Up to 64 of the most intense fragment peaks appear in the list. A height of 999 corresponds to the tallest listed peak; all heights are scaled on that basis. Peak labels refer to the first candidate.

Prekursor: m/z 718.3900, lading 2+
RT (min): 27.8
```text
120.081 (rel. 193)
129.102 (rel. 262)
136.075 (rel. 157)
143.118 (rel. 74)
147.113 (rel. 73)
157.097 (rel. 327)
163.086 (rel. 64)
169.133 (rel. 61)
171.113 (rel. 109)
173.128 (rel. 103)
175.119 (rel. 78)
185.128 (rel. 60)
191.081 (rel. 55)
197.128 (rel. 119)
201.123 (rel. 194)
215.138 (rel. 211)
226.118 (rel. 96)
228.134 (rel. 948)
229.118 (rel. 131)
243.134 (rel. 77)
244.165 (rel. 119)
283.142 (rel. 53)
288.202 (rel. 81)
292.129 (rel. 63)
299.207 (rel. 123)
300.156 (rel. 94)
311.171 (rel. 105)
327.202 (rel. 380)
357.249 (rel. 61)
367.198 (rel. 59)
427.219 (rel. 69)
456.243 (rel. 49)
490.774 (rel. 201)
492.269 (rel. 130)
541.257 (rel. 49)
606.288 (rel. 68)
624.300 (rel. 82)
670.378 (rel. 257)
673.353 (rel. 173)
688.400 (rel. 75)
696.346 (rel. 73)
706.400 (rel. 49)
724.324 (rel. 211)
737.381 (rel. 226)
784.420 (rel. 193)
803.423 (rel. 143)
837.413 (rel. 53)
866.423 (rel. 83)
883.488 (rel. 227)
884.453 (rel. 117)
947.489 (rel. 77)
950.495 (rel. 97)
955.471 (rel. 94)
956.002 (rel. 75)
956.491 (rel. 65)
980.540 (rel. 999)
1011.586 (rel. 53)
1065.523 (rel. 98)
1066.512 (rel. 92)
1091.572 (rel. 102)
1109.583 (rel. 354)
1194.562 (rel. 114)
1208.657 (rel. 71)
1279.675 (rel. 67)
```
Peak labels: 129.102 [a(1)] | 143.118 [internal AV-CO] | 147.113 [y(1)] | 157.097 [b(1)] | 169.133 [internal PV-CO] | 171.113 [internal AV] | 197.128 [internal PV] | 201.123 [internal VE-CO] | 215.138 [internal EL-CO] | 228.134 [b(2)] | 229.118 [internal VE] | 243.134 [internal EL] | 244.165 [y(2)] | 299.207 [a(3)] | 300.156 [internal AVE] | 311.171 [internal PVN] | 327.202 [b(3)] | 357.249 [y(3)] | 427.219 [internal PSEL] | 456.243 [b(4)] | 490.774 [y(9)(2+)] | 624.300 [internal PVNPSE] | 670.378 [y(6)] | 784.420 [y(7)] | 883.488 [y(8)] | 950.495 [b(9)] | 980.540 [y(9)] | 1091.572 [y(10)-H2O] | 1109.583 [y(10)] | 1208.657 [y(11)]
Candidates, best first:
1. [Carbamyl]-IAVEPVNPSELPK | 0.99
Molecular formula: C64H106N16O21; Calculated mass: 1434.7718 Da; Precursor error: -4.5 ppm; Intensity explained: 66%; From protein: 116 kDa U5 small nuclear ribonucleoprotein component (EFTUD2, Q15029); Protein's organism: Homo sapiens

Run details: The sample was obtained from Homo sapiens. The sample: run type: fraction series; strain: HEK293; material: cells; fraction: 04. The proteins had been digested by trypsin. The fragmentation method was HCD.